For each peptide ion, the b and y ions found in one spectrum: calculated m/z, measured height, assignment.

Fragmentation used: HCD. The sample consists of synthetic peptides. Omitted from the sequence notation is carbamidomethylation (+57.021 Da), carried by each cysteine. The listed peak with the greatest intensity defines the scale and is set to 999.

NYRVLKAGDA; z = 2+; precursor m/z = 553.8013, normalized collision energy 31
205.082 <210> "y2"
262.103 <105> "y3"
333.140 <210> "y4"
387.735 <105> "b6++"
423.253 <526> "b7++"
434.215 <105> "b3"
451.764 <368> "b8++"
461.235 <210> "y5"
496.780 <105> "y9++"
509.277 <999> "b9++"
533.283 <105> "b4"
574.320 <53> "y6"
646.367 <579> "b5"
673.388 <53> "y7"
774.462 <631> "b6"
845.499 <158> "b7"

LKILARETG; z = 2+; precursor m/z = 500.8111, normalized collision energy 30
177.087 <10> "y2"
242.186 <280> "b2"
355.270 <140> "b3"
444.269 <240> "y8++"
462.231 <30> "y4"
463.295 <20> "b8++"
468.354 <20> "b4"
533.268 <180> "y5"
646.352 <490> "y6"
759.436 <999> "y7"
824.535 <10> "b7"
887.531 <40> "y8"

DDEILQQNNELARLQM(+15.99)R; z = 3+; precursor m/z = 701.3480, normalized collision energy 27
175.119 <20> "y1"
231.061 <220> "b2"
360.104 <649> "b3"
452.263 <10> "y7++"
473.188 <250> "b4"
516.785 <10> "y8++"
573.806 <30> "y9++"
586.272 <60> "b5"
630.828 <140> "y10++"
694.857 <400> "y11++"
714.330 <10> "b6"
758.886 <739> "y12++"
815.428 <999> "y13++"
871.970 <200> "y14++"
936.491 <60> "y15++"

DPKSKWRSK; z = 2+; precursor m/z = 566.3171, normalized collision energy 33
147.113 <270> "y1"
213.087 <180> "b2"
234.145 <70> "y2"
341.182 <40> "b3"
390.246 <110> "y3"
396.230 <230> "y6++"
428.214 <40> "b4"
460.277 <340> "y7++"
508.804 <999> "y8++"
576.325 <509> "y4"

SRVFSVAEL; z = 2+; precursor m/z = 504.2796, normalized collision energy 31
132.102 <490> "y1"
244.140 <80> "b2"
261.145 <50> "y2"
289.158 <10> "b5++"
332.182 <30> "y3"
338.692 <20> "b6++"
343.209 <20> "b3"
374.211 <20> "b7++"
490.277 <60> "b4"
577.309 <260> "b5"
676.378 <739> "b6"
747.415 <999> "b7"
876.457 <759> "b8"

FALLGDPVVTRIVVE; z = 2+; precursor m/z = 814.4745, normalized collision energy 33
148.060 <40> "y1"
219.113 <729> "b2"
247.129 <100> "y2"
332.197 <689> "b3"
445.281 <60> "b4"
502.302 <20> "b5"
506.314 <40> "y9++"
585.338 <20> "b11++"
615.382 <40> "y5"
617.329 <60> "b6"
641.880 <20> "b12++"
716.430 <90> "y6"
815.499 <90> "y7"
914.567 <40> "y8"
1011.620 <999> "y9"
1126.647 <110> "y10"
1183.668 <410> "y11"
1282.752 <20> "b12"
1296.752 <140> "y12"
1381.820 <30> "b13"
1409.836 <30> "y13"

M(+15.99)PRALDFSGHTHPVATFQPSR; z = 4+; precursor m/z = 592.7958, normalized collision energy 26
175.119 <71> "y1"
180.106 <71> "y3++"
317.669 <143> "y5++"
350.676 <143> "b6++"
359.204 <999> "y3"
467.726 <71> "b8++"
487.262 <428> "y4"
501.772 <571> "y9++"
507.923 <71> "y14+++"
521.589 <428> "b14+++"
545.268 <357> "b15+++"
556.946 <285> "y15+++"
570.301 <143> "y10++"
578.951 <143> "b16+++"
615.290 <71> "b11++"
627.974 <71> "b17+++"
634.331 <428> "y5"
670.660 <214> "b18+++"
683.820 <785> "b12++"
700.345 <571> "b6"
717.865 <214> "y13++"
735.378 <357> "y6"
761.381 <285> "y14++"
781.880 <143> "b14++"
806.416 <999> "y7"
817.399 <214> "b15++"
834.916 <71> "y15++"
847.413 <143> "b7"
867.923 <143> "b16++"
941.457 <143> "b17++"

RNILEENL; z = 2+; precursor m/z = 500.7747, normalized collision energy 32
132.102 <330> "y1"
246.145 <140> "y2"
249.163 <30> "b4++"
271.151 <60> "b2"
378.206 <20> "b6++"
384.235 <480> "b3"
497.319 <799> "b4"
626.362 <999> "b5"
755.405 <659> "b6"
869.448 <490> "b7"

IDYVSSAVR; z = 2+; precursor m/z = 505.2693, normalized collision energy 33
175.119 <340> "y1"
229.118 <400> "b2"
274.187 <20> "y2"
345.224 <30> "y3"
392.182 <190> "b3"
432.257 <130> "y4"
519.289 <999> "y5"
618.357 <420> "y6"
781.420 <539> "y7"
896.447 <380> "y8"

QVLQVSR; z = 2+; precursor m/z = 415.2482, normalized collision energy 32
175.119 <170> "y1"
228.134 <80> "b2"
262.151 <220> "y2"
301.685 <20> "y5++"
341.218 <70> "b3"
361.219 <410> "y3"
489.278 <509> "y4"
602.362 <999> "y5"
701.430 <90> "y6"

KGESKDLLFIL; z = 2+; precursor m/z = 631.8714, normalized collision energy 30
132.102 <160> "y1"
186.124 <30> "b2"
245.186 <599> "y2"
315.166 <80> "b3"
379.706 <20> "b7++"
392.254 <50> "y3"
402.198 <40> "b4"
436.248 <220> "b8++"
509.782 <999> "b9++"
530.293 <100> "b5"
566.324 <619> "b10++"
645.320 <110> "b6"
758.404 <220> "b7"
871.488 <539> "b8"
948.576 <20> "y8"
1018.557 <959> "b9"
1131.641 <90> "b10"
1134.641 <60> "y10"

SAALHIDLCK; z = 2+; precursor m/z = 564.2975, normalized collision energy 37
147.113 <320> "y1"
159.076 <949> "b2"
230.114 <999> "b3"
307.143 <679> "y2"
343.198 <50> "b4"
354.687 <20> "b7++"
393.202 <669> "y6++"
420.228 <340> "y3"
449.744 <100> "y7++"
480.257 <410> "b5"
485.263 <80> "y8++"
520.781 <50> "y9++"
535.254 <529> "y4"
593.341 <130> "b6"
648.339 <470> "y5"
708.367 <340> "b7"
785.397 <430> "y6"
821.452 <80> "b8"
898.482 <90> "y7"
969.519 <80> "y8"
981.482 <10> "b9"